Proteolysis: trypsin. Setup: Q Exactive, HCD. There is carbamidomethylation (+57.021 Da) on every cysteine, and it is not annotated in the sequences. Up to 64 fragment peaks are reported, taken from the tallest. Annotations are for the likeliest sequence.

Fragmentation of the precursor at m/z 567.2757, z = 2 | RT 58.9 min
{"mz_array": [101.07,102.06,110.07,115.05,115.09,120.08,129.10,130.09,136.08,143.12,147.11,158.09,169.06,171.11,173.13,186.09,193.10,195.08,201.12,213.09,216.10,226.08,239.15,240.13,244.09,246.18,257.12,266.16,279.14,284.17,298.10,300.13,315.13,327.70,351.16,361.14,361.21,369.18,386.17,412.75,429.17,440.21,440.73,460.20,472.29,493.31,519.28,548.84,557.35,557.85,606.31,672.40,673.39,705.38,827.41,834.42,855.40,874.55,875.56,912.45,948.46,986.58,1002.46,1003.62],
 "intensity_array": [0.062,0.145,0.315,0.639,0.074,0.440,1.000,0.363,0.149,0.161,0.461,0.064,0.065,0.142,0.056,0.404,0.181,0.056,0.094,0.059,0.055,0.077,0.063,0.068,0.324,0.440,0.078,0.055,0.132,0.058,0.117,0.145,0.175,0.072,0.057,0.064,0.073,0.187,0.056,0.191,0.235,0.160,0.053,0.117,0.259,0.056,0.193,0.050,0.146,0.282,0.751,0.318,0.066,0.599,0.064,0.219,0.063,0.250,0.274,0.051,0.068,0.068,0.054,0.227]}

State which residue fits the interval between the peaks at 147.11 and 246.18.
Here the gap is 99.07, a match for valine (V) with its residue mass of 99.07.

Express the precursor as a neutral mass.
Subtract 1.00728 from the m/z and multiply the result by 2: 1132.537 Da.

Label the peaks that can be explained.
- imm(E), 102.06
- b1, 115.05
- y1-H2O, 129.10
- y1-NH3, 130.09
- y1, 147.11
- a2, 158.09
- b2, 186.09
- y2, 246.18
- b3, 300.13
- internal-ANE, 315.13
- internal-SSAD, 361.14
- y3, 361.21
- b4, 429.17
- y5, 519.28
- y6, 606.31
- y7, 705.38
- y8, 834.42
- y9, 948.46

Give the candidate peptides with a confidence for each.
- (carb)-AANEVSSADVK, probability 0.90

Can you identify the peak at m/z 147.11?
Ion: y1. m/z: 147.11. Corresponds to the last residue (K), charge 1+.